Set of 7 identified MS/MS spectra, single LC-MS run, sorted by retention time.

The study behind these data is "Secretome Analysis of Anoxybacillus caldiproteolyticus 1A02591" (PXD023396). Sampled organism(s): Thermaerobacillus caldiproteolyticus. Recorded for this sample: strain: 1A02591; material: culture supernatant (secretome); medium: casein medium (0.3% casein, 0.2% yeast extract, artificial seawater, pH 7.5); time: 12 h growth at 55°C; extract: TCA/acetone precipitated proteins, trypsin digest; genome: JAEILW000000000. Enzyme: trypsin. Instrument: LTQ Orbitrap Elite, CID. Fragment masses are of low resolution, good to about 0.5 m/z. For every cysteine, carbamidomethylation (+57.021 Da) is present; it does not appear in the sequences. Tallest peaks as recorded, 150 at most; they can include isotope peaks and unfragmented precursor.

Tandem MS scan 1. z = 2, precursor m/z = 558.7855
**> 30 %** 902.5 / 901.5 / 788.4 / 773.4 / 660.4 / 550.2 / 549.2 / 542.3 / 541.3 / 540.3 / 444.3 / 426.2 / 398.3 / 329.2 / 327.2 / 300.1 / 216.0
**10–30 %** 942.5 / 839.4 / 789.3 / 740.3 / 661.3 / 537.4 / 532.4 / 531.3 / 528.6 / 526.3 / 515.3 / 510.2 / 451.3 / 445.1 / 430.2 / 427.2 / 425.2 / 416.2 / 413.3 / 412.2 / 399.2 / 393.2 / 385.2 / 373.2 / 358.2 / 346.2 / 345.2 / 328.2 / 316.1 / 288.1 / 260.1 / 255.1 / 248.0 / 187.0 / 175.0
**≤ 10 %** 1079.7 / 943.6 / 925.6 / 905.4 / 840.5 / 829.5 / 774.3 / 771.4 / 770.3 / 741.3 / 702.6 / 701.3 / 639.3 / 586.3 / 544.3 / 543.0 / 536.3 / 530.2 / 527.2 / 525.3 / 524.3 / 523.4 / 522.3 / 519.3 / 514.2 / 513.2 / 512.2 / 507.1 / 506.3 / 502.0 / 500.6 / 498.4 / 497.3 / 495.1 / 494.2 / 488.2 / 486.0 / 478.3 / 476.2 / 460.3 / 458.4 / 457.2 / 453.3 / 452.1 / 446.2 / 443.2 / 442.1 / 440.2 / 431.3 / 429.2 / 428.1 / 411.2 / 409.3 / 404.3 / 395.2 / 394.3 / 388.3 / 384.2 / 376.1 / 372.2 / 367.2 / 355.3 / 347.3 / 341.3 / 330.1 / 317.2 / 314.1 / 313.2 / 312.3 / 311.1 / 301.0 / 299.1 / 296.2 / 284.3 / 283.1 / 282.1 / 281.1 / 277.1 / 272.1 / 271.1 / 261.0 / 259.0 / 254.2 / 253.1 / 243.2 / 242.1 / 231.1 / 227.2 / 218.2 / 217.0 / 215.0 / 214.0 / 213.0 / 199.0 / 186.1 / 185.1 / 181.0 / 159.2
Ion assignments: y6 at 788.4, y7 at 901.5, b2 at 216.0, y5 at 660.4, y3-H2O at 398.3, p-H2O^2+ at 550.2, y7 isotope at 902.5, b3 at 329.2, y6 isotope at 789.3, y4 at 531.3, y8^2+ at 515.3, y2 at 288.1, y1 at 175.0, y3 at 416.2, y7^2+ at 451.3, y5 isotope at 661.3, b8 at 942.5, y3-H2O isotope at 399.2, b2-NH3 at 199.0, b4 at 457.2, b5 at 586.3, b3-H2O at 311.1, y4-NH3 at 514.2, b6 at 701.3, b4-NH3 at 440.2, b8 isotope at 943.6
Candidate sequences:
1. SQIQEDQIR (prob. 0.99)
PTMs: none
Cleavages seen: 8 of 8
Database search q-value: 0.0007
Protein match: Nucleotide-binding protein HNR31_001658 (HNR31_001658, A0A7V9Z6B6)

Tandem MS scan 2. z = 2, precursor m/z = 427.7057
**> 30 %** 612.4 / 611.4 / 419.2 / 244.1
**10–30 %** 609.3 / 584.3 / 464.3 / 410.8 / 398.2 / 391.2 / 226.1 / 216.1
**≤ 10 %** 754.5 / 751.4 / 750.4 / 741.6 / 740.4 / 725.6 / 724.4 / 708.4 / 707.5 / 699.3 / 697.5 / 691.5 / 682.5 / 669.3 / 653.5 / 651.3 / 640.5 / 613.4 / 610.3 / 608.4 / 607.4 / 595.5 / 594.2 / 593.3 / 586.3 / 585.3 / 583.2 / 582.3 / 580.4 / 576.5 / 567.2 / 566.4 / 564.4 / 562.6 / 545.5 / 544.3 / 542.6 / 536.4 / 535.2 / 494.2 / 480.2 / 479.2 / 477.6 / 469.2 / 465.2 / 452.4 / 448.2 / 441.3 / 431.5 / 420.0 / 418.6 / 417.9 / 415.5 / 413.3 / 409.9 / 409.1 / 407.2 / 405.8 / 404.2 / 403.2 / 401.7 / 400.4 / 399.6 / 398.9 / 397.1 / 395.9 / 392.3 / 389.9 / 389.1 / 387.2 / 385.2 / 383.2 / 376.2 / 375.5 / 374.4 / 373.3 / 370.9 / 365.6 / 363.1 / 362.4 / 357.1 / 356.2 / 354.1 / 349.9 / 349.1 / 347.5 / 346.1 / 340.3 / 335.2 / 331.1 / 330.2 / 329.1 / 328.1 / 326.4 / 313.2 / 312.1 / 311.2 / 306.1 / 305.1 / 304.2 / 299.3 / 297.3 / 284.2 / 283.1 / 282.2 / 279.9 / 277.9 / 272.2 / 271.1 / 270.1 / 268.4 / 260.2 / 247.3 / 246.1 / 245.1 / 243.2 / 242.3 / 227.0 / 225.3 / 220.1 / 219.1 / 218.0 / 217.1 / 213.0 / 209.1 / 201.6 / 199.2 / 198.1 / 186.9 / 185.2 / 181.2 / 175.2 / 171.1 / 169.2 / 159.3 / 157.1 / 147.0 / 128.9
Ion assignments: y5 at 611.4, b2 or y2 at 244.1, y5 isotope at 612.4, y4 at 464.3, b2-H2O at 226.1, a2 at 216.1, b3 at 391.2, y4 isotope at 465.2, b5-NH3 at 594.2, y6 at 740.4, y3 at 407.2, b3 isotope at 392.3
Candidate sequences:
1. NEFGYPK (prob. 0.99)
PTMs: none
Cleavages seen: 4 of 6
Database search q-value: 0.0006
Protein match: Rv2525c-like glycoside hydrolase-like domain-containing protein (HNR31_000955, A0A7V9Z5A9)

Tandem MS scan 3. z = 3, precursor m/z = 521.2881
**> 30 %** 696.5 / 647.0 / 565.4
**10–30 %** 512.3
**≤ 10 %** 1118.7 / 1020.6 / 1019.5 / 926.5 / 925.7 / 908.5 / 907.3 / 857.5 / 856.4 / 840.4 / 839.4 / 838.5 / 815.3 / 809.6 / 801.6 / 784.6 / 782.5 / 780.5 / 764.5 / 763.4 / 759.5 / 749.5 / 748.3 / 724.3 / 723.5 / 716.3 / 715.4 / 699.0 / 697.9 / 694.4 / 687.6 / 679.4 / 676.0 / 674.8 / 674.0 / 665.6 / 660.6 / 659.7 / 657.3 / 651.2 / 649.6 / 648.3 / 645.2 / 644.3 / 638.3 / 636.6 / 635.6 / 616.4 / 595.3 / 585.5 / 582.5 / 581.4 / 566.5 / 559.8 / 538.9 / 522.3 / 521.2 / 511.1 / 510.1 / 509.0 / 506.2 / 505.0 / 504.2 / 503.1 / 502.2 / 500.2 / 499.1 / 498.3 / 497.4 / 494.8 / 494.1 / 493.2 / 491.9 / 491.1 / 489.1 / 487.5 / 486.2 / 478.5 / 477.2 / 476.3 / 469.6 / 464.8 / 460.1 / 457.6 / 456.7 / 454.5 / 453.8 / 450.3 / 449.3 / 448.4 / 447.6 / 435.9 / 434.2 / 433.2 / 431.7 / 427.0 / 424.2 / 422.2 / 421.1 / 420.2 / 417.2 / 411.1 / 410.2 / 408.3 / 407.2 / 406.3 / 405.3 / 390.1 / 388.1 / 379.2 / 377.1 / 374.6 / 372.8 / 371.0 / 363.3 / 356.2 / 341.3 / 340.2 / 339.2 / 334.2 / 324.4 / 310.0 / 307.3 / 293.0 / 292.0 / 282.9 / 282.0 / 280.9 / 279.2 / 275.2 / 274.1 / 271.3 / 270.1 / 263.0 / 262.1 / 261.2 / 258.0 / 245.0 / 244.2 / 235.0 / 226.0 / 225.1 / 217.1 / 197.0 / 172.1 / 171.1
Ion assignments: y11^2+ at 696.5, y10^2+ at 647.0, y9^2+ at 565.4, b5-H2O at 512.3, b3 at 270.1, y11^3+ at 464.8, b2 at 171.1, y2 at 274.1, b4 at 433.2, y4 at 486.2, a4 at 405.3, b9^2+ at 538.9, b4 isotope at 434.2
Candidate sequences:
1. GIVYPINRYPDVR (prob. 0.90)
PTMs: none
Cleavages seen: 5 of 12
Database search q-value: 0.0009
Protein match: Oligopeptide transport system substrate-binding protein (HNR31_002944, A0A7V9Z8X6)

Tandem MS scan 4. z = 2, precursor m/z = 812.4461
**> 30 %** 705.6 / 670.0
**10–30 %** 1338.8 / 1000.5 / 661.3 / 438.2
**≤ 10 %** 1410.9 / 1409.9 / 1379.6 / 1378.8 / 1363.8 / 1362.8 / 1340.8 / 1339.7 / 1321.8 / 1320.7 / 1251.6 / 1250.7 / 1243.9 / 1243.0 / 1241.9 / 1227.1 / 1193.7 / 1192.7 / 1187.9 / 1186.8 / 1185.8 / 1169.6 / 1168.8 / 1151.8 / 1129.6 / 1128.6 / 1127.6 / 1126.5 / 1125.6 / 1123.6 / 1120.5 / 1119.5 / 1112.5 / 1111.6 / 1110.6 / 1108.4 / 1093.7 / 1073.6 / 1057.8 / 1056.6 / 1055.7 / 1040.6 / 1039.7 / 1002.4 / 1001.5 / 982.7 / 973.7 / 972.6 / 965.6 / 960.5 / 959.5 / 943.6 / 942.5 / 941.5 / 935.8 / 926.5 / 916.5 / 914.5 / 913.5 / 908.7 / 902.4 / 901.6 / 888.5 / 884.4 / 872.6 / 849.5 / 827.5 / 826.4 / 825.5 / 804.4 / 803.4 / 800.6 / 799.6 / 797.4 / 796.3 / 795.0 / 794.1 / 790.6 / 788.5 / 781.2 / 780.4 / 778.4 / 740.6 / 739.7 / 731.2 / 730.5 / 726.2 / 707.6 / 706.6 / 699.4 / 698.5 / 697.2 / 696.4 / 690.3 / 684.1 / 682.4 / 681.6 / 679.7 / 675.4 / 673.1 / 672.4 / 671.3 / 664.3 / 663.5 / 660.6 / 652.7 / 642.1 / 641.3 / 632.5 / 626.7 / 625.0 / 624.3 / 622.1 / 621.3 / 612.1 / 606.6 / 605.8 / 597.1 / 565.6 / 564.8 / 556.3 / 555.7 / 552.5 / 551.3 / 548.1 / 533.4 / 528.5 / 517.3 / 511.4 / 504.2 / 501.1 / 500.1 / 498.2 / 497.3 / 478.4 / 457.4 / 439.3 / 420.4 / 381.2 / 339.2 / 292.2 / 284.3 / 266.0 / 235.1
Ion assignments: y12^2+ at 670.0, y13^2+ at 705.6, y9 at 1000.5, y12-H2O^2+ or y12-NH3^2+ at 661.3, y12 at 1338.8, y4 at 438.2, y10 at 1128.6, y12 isotope at 1339.7, y9 isotope at 1001.5, y10 isotope at 1129.6, p-H2O^2+ at 803.4, y5 at 551.3, y13-H2O^2+ at 696.4, y8 at 913.5, y6 at 698.5, b11 at 1186.8, y7 at 799.6, y10-NH3 at 1111.6, y3 at 381.2, a8 at 797.4, y13 at 1409.9, b10-NH3 at 1056.6, y10^2+ at 564.8, y4 isotope at 439.3, y8 isotope at 914.5, b10-NH3 isotope at 1057.8, y13 isotope at 1410.9, b11 isotope at 1187.9
Candidate sequences:
1. TIAPIQSNTFIGPHK (prob. 0.99)
PTMs: none
Cleavages seen: 10 of 14
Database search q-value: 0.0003
Protein match: Quercetin dioxygenase-like cupin family protein (HNR31_002239, A0A7W0BY92)

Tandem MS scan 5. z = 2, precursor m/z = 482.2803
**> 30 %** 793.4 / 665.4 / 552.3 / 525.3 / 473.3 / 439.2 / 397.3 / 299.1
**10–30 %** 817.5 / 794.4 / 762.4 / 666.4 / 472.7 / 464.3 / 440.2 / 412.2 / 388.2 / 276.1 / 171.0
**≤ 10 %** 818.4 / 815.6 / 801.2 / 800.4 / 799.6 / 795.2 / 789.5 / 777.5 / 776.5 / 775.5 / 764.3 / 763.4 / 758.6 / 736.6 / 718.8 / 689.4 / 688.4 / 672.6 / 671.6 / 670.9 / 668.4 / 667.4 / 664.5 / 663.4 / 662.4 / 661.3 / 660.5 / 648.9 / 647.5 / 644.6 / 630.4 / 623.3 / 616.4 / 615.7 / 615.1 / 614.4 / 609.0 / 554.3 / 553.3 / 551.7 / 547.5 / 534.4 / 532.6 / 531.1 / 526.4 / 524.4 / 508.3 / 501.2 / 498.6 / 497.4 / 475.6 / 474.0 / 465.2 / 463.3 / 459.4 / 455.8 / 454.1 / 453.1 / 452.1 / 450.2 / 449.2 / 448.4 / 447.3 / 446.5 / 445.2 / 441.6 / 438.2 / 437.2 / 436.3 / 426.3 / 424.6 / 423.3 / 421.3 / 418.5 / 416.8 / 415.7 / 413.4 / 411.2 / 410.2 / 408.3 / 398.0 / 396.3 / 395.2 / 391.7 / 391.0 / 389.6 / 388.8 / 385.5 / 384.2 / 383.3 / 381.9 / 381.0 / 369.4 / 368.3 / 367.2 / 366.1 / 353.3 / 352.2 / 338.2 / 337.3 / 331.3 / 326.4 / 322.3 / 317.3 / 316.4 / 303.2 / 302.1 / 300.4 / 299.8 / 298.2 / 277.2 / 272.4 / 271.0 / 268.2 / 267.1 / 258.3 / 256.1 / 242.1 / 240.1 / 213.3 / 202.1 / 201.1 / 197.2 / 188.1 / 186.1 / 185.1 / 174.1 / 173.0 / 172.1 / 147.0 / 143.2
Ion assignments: y5 at 665.4, y6 at 793.4, y6^2+ at 397.3, y3 at 439.2, b5 at 525.3, y4 at 552.3, p-H2O^2+ at 473.3, b3 at 299.1, y6 isotope at 794.4, b4 at 412.2, y5 isotope at 666.4, y6-H2O^2+ at 388.2, b7 at 817.5, b2 at 171.0, y3 isotope at 440.2, y2 at 276.1, y6-NH3 at 776.5, b6 at 688.4, b5 isotope at 526.4, a2 at 143.2, y4 isotope at 553.3, b7 isotope at 818.4, a5 at 497.4, b5-NH3 at 508.3, a4 at 384.2, b4 isotope at 413.4, b6 isotope at 689.4, y6-NH3 isotope at 777.5, b4-NH3 at 395.2, y1 at 147.0, y6-H2O at 775.5
Candidate sequences:
1. GLQLLYEK (prob. 0.99)
PTMs: none
Cleavages seen: 6 of 7
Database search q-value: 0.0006
Protein match: Type III pantothenate kinase (coaX, A0A7V9Z9V1)

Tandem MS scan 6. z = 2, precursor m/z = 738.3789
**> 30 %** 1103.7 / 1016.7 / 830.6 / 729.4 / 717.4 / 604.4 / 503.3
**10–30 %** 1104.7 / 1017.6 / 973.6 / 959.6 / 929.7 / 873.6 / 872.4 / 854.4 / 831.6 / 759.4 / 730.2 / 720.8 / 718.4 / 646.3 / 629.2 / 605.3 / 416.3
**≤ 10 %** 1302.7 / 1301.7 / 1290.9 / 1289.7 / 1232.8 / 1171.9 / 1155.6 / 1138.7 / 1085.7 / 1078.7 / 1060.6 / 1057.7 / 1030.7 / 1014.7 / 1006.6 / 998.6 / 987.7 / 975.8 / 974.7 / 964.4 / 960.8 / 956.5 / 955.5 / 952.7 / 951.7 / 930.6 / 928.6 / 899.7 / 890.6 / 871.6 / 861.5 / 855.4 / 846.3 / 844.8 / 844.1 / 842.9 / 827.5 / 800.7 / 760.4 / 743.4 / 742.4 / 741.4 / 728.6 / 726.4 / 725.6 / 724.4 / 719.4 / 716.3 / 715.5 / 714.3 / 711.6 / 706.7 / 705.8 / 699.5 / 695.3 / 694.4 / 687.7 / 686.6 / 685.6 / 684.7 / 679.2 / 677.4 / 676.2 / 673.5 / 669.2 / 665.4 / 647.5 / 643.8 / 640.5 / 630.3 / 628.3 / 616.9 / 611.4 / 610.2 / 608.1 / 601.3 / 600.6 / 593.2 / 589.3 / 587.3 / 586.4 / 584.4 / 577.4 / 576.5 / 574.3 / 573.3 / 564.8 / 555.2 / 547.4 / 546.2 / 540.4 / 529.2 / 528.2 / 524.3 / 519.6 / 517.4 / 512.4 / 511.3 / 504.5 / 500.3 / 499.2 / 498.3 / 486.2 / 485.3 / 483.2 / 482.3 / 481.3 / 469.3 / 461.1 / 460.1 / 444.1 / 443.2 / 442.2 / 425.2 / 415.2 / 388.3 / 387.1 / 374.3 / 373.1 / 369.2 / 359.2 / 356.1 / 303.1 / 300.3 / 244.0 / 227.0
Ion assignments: y6 at 717.4, y5 at 604.4, y7 at 830.6, y4 at 503.3, y9 at 1016.7, p-H2O^2+ at 729.4, y10 at 1103.7, y6 isotope at 718.4, b8 at 872.4, y5 isotope at 605.3, y7 isotope at 831.6, y8 at 959.6, b6 at 646.3, y10 isotope at 1104.7, b8 isotope at 873.6, b7 at 759.4, y3 at 416.3, y9 isotope at 1017.6, b9 at 973.6, b8-H2O at 854.4, y11 at 1232.8, b3 at 373.1, b6-H2O at 628.3, y12 at 1289.7, b5 at 517.4, b4-NH3 at 443.2, b12 at 1301.7, b4 at 460.1, b8-H2O isotope at 855.4, b9-H2O at 955.5, y8 isotope at 960.8, y4 isotope at 504.5, b7-H2O at 741.4, b9 isotope at 974.7, b7 isotope at 760.4, y12 isotope at 1290.9, b5-H2O at 499.2, b4-H2O at 442.2, b12 isotope at 1302.7, b11-H2O at 1155.6, b10 at 1060.6, b4 isotope at 461.1, y9-H2O at 998.6, y4-H2O at 485.3, b4-NH3 isotope at 444.1
Candidate sequences:
1. WGESGEIITSLQR (prob. 0.99)
PTMs: none
Cleavages seen: 11 of 12
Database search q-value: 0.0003
Protein match: Glyoxylase-like metal-dependent hydrolase (Beta-lactamase superfamily II) (HNR31_000605, A0A7V9Z4K3)

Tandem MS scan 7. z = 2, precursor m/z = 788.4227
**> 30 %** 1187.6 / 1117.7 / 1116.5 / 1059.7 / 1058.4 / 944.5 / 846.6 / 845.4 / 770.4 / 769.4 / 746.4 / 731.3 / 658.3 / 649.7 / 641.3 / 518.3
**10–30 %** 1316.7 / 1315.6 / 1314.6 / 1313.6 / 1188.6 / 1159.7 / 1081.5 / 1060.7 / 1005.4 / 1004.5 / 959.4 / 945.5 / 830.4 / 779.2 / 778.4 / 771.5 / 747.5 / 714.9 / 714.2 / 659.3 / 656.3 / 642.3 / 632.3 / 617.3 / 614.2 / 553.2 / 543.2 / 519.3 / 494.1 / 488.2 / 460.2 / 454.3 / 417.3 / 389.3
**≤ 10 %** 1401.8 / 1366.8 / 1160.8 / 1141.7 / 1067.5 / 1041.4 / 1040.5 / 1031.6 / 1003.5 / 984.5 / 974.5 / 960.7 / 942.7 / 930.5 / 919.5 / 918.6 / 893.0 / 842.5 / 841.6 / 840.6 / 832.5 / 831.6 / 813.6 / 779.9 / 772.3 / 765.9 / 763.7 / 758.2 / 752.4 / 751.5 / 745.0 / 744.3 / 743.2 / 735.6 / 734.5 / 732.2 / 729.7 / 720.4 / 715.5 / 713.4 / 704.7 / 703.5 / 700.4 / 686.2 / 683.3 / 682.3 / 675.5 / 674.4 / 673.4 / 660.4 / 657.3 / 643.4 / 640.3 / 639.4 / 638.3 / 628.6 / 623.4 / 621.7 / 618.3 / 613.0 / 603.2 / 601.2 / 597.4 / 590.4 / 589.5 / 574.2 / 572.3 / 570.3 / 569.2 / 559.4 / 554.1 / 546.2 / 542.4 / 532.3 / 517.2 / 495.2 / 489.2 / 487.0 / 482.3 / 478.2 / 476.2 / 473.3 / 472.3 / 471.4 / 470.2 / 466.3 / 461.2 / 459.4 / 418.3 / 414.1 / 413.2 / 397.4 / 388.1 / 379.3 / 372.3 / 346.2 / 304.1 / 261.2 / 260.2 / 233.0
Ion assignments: y7 at 845.4, y6 at 746.4, y10 at 1116.5, y11 at 1187.6, y4 at 518.3, y12^2+ at 658.3, y8 at 944.5, y7 isotope at 846.6, b7 at 731.3, y9 at 1059.7, b10 at 1058.4, y5 at 617.3, y11 isotope at 1188.6, b3 at 389.3, y12 at 1315.6, b6 at 632.3, b8 at 830.4, y6 isotope at 747.5, y12 isotope at 1316.7, b9 at 959.4, b4 at 460.2, b6-H2O at 614.2, y3 at 417.3, y8 isotope at 945.5, y13^2+ at 714.9, y4 isotope at 519.3, y9 isotope at 1060.7, b2 at 261.2, y2 at 304.1, b7-H2O at 713.4, b8 isotope at 831.6, b7 isotope at 732.2, y5 isotope at 618.3, b10-H2O at 1040.5, b5 at 517.2, y3 isotope at 418.3, b3-NH3 at 372.3, b4 isotope at 461.2, b13 at 1401.8
Candidate sequences:
1. FLQAGDVVEVTIER (prob. 0.99)
PTMs: none
Cleavages seen: 13 of 13
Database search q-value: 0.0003
Protein match: 2-keto-4-pentenoate hydratase/2-oxohepta-3-ene-1,7-dioic acid hydratase in catechol pathway (HNR31_001631, A0A7V9Z6K0)